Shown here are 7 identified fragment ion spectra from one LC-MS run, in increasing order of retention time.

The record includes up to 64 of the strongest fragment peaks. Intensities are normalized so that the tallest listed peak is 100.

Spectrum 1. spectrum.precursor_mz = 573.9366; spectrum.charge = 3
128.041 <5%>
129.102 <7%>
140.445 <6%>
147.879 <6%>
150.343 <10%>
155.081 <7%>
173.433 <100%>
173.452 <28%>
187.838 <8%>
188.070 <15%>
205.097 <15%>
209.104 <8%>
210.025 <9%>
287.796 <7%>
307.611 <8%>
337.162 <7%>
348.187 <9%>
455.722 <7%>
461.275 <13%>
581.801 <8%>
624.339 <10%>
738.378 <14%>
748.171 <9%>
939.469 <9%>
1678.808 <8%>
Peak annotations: 348.187: y3, 461.275: y4, 624.339: y5, 738.378: y6, 209.104: b2, 337.162: b3, 129.102: y1-H2O
Rank 1: AHQESTQAENYLNSK
Estimated probability: 90%
Alternative assignments: n/a
Theoretical neutral mass: 1718.7860 Da
Cleavages seen: 6 of 14
Protein match: Intraflagellar transport protein 43 homolog (Ift43, Q9DA69)

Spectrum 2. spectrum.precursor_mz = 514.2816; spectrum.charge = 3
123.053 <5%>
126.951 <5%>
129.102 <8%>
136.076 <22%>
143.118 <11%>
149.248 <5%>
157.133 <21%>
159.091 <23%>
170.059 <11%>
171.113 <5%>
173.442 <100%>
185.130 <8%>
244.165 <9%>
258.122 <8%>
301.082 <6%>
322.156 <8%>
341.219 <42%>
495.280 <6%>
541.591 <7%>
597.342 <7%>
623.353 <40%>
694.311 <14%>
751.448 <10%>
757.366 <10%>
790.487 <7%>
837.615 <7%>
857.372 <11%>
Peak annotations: 244.165: y2, 341.219: y3, 171.113: y3²⁺, 623.353: y6, 751.448: y7, 129.102: y1-H2O, 159.091: immonium W
Rank 1: LSWFQQKPGQPPK
Estimated probability: 90%
Alternative assignments: n/a
Theoretical neutral mass: 1539.8198 Da
Cleavages seen: 4 of 12

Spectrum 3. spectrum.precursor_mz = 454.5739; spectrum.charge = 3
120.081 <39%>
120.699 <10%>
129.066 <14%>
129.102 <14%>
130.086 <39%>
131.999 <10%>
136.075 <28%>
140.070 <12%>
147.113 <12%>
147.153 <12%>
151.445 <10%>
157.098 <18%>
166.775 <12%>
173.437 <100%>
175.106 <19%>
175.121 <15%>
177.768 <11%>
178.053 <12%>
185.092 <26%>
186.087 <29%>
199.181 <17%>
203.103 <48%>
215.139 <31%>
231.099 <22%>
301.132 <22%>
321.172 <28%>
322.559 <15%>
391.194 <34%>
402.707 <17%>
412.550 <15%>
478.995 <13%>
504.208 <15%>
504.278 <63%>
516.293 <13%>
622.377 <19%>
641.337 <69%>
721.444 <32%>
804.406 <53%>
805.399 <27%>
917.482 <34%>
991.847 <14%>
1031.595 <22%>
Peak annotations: 175.121: y1, 391.194: y3, 504.278: y4, 641.337: y5, 321.172: y5²⁺, 804.406: y6, 402.707: y6²⁺, 917.482: y7, 203.103: b2, 185.092: b2-H2O, 175.106: a2, 231.099: TE internal, 301.132: YH internal, 136.075: immonium Y
Rank 1: TTEILYHLSER
Estimated probability: 99%
Alternative assignments: n/a
Theoretical neutral mass: 1360.6987 Da
Cleavages seen: 7 of 10
Protein match: HAUS augmin-like complex subunit 1 (Haus1, Q8BHX1)

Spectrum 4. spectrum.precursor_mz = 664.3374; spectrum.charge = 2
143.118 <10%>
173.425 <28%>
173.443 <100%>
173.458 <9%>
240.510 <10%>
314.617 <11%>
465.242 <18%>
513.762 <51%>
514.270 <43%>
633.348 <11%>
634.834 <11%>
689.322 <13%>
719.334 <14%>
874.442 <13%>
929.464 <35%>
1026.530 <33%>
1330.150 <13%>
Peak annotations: 719.334: y6, 929.464: y8, 465.242: y8²⁺, 1026.530: y9, 513.762: y9²⁺, 143.118: a2
Rank 1: AVMPPLEQEASR
Estimated probability: 90%
Alternative assignments: n/a
Theoretical neutral mass: 1326.6602 Da
Cleavages seen: 3 of 11
Protein match: Sperm-associated antigen 17 (Spag17, Q5S003)

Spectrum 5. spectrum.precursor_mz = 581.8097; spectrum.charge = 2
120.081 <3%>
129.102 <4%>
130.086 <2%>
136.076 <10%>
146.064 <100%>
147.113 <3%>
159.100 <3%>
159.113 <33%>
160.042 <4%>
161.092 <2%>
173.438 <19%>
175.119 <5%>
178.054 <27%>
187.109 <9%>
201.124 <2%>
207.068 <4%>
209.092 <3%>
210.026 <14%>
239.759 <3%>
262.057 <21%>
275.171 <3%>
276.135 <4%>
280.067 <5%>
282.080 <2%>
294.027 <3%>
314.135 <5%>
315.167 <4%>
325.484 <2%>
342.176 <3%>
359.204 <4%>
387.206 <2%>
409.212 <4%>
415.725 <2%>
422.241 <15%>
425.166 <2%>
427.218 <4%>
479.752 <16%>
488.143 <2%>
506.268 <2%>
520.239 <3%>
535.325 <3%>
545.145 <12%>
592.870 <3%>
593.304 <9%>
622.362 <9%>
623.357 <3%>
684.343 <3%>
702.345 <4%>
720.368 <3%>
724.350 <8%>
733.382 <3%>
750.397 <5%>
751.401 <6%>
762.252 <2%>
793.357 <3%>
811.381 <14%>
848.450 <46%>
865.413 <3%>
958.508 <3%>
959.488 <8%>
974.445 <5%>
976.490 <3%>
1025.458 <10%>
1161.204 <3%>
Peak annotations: 147.113: y1, 275.171: y2, 422.241: y3, 535.325: y4, 622.362: y5, 751.401: y6, 848.450: y7, 187.109: b2, 315.167: b3, 129.102: y1-H2O, 130.086: y1-NH3, 415.725: y7-H2O²⁺, 958.508: y8-H2O, 959.488: y8-NH3, 479.752: y8-H2O²⁺, 724.350: b7-NH3, 159.113: a2, 314.135: PES internal, 427.218: PESI internal, 702.345: PESIFQ internal, 120.081: immonium F
Rank 1: SVQPESIFQK
Estimated probability: 99%
Alternative assignments: n/a
Theoretical neutral mass: 1161.6030 Da
Cleavages seen: 8 of 9
Protein match: Serine/threonine-protein kinase Nek1 (Nek1, P51954)

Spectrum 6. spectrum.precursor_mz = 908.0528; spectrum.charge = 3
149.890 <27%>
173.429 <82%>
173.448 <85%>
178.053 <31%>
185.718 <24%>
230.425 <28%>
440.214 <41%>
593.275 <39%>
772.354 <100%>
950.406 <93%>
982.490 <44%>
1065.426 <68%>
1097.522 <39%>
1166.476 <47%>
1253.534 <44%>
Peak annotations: 593.275: y4, 950.406: y8, 1065.426: y9, 1166.476: y10, 1253.534: y11, 772.354: b7, 982.490: b9, 440.214: DPLN internal
Rank 1: AKDNVEDPLNDEESTDGANDWMEK
Estimated probability: 90%
Alternative assignments: n/a
Theoretical neutral mass: 2721.1348 Da
Cleavages seen: 7 of 23
Protein match: Calcium-binding and spermatid-specific protein 1 (Cabs1, Q8C633)

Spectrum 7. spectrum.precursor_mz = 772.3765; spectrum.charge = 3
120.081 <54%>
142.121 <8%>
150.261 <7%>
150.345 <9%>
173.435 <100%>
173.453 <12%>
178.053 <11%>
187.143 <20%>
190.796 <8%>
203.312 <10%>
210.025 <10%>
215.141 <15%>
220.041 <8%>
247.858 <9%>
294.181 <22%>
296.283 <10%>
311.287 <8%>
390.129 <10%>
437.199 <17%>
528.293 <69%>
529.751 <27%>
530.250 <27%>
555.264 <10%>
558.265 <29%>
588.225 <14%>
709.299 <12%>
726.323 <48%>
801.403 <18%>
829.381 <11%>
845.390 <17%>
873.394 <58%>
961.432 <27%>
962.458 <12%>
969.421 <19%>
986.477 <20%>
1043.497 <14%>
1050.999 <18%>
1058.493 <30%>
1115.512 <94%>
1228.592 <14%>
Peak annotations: 294.181: y2, 528.293: y4, 801.403: y6, 961.432: y7, 1058.493: y8, 529.751: y8²⁺, 1115.512: y9, 558.265: y9²⁺, 1228.592: y10, 1050.999: y18²⁺, 215.141: b2, 187.143: a2, 120.081: immonium F, 530.250: y8²⁺ M+1
Rank 1: ITPPVTC[+57.0215]GNFIGPC[+57.0215]C[+57.0215]LPHFK
Estimated probability: 90%
Alternative assignments: n/a
Theoretical neutral mass: 2314.1061 Da
Cleavages seen: 8 of 19
Protein match: Acrosin (Acr, P23578)

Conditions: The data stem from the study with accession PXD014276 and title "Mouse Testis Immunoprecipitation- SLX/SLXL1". The biological material was derived from Mus musculus. Immunoprecipitation of SLX/SLXL1 from mouse testis lysate followed by mass spectrometry. Testes from wild type, Slx knockout, Slxl1 knockout and double knockout males were compared to identify interacting proteins. The sample: material: testis lysate; treatment: SLX/SLXL1 antibody immunoprecipitation. For digestion, trypsin was used. Fragmentation = HCD.